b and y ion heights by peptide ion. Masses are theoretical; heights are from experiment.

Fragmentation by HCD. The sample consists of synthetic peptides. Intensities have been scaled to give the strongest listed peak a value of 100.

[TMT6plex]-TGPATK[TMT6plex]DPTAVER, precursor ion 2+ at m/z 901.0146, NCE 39
  175.12: 16 y1
  304.16: 2 y2
  331.22: 8 b1
  388.24: 6 b2
  403.23: 1 y3
  474.27: 2 y4
  556.33: 3 b4
  565.33: 11 b7++
  657.38: 2 b5
  664.38: 2 b9++
  672.37: 100 y6
  699.90: 3 b10++
  707.40: 2 y11++
  735.91: 3 y12++
  749.44: 2 b11++
  787.39: 2 y7
  813.96: 3 b12++
  1014.63: 2 b6
  1129.66: 26 b7
  1470.81: 2 y12
  1626.91: 1 b12

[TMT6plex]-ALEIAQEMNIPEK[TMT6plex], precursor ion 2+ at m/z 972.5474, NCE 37
  301.21: 29 b1
  376.28: 38 y1
  414.29: 22 b2
  505.32: 5 y2
  543.33: 70 b3
  602.37: 100 y3
  656.42: 34 b4
  715.46: 9 y4
  727.46: 26 b5
  829.50: 6 y5
  855.51: 17 b6
  960.54: 6 y6
  984.56: 23 b7
  1089.58: 4 y7
  1115.60: 10 b8
  1217.64: 3 y8
  1229.64: 21 b9
  1288.68: 4 y9
  1342.72: 6 b10
  1401.76: 1 y10

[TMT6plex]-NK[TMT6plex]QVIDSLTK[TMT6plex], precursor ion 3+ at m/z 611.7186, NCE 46
  344.21: 33 b1
  351.24: 29 b2++
  376.28: 63 y1
  415.27: 100 b3++
  464.80: 52 b4++
  477.32: 61 y2
  521.34: 13 b5++
  578.86: 98 b6++
  590.41: 18 y3
  622.37: 20 b7++
  677.44: 70 y4
  701.47: 11 b2
  792.47: 45 y5
  829.53: 42 b3
  905.55: 30 y6
  928.60: 13 b4
  1004.62: 16 y7
  1156.71: 22 b6

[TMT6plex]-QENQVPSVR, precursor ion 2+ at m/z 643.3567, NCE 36
  175.12: 70 y1
  274.19: 9 y2
  358.23: 37 b1
  361.22: 3 y3
  458.27: 48 y4
  487.27: 29 b2
  557.34: 12 y5
  601.31: 23 b3
  685.40: 13 y6
  729.37: 91 b4
  799.44: 42 y7
  828.44: 100 b5
  925.49: 1 b6
  928.48: 36 y8
  1012.53: 14 b7
  1111.59: 18 b8

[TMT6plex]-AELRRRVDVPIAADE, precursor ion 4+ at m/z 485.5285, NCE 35
  148.06: 64 y1
  263.09: 44 y2
  301.21: 1 b1
  334.12: 3 y3
  337.88: 2 b6+++
  350.22: 3 b4++
  370.91: 1 b7+++
  409.25: 68 b8+++
  428.27: 3 b5++
  430.25: 20 b2
  442.27: 35 b9+++
  474.62: 57 b10+++
  506.32: 5 b6++
  512.32: 82 b11+++
  536.00: 100 b12+++
  555.86: 1 b7++
  559.68: 36 b13+++
  598.02: 41 b14+++
  613.37: 17 b8++
  662.90: 2 b9++
  767.97: 5 b11++
  803.49: 6 b12++

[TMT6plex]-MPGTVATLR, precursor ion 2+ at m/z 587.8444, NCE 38
  175.12: 56 y1
  288.20: 7 y2
  361.21: 82 b1
  389.25: 4 y3
  407.74: 2 y8++
  458.26: 2 b2
  460.29: 5 y4
  515.28: 4 b3
  559.36: 4 y5
  616.33: 23 b4
  660.40: 3 y6
  715.40: 18 b5
  717.43: 9 y7
  786.44: 14 b6
  814.48: 100 y8
  887.49: 10 b7
  1000.57: 5 b8

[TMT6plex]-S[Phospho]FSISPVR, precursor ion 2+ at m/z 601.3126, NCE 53
  175.12: 100 y1
  274.19: 4 y2
  371.24: 18 y3
  397.17: 7 b1
  458.27: 12 y4
  571.36: 5 y5
  658.39: 5 y6
  805.46: 2 y7

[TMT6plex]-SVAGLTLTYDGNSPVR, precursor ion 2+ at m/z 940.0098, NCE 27
  175.12: 10 y1
  317.20: 21 b1
  371.24: 7 y3
  416.27: 32 b2
  458.27: 4 y4
  487.31: 30 b3
  544.33: 13 b4
  629.34: 100 y6
  657.41: 23 b5
  744.36: 7 y7
  758.46: 16 b6
  871.55: 13 b7
  907.43: 6 y8
  972.59: 9 b8
  1008.47: 11 y9
  1121.56: 8 y10
  1135.66: 2 b9
  1222.61: 13 y11
  1250.68: 33 b10
  1392.71: 11 y13
  1421.75: 3 b12
  1463.75: 12 y14
  1508.78: 3 b13

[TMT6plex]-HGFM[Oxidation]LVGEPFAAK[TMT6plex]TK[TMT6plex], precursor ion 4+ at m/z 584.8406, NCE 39
  184.12: 1 b1++
  212.63: 2 b2++
  286.16: 25 b3++
  359.68: 100 b4++
  367.23: 5 b1
  376.28: 5 y1
  407.60: 2 y7+++
  416.22: 12 b5++
  417.79: 4 y3++
  424.25: 9 b2
  453.31: 9 y4++
  465.76: 1 b6++
  477.32: 6 y2
  488.83: 19 y5++
  494.27: 1 b7++
  562.37: 13 y6++
  571.32: 20 b3
  610.89: 49 y7++
  654.36: 5 b14+++
  675.41: 2 y8++
  703.92: 17 y9++
  718.35: 10 b4
  753.46: 3 y10++
  831.44: 3 b5
  834.58: 1 y3
  905.62: 2 y4
  976.66: 1 y5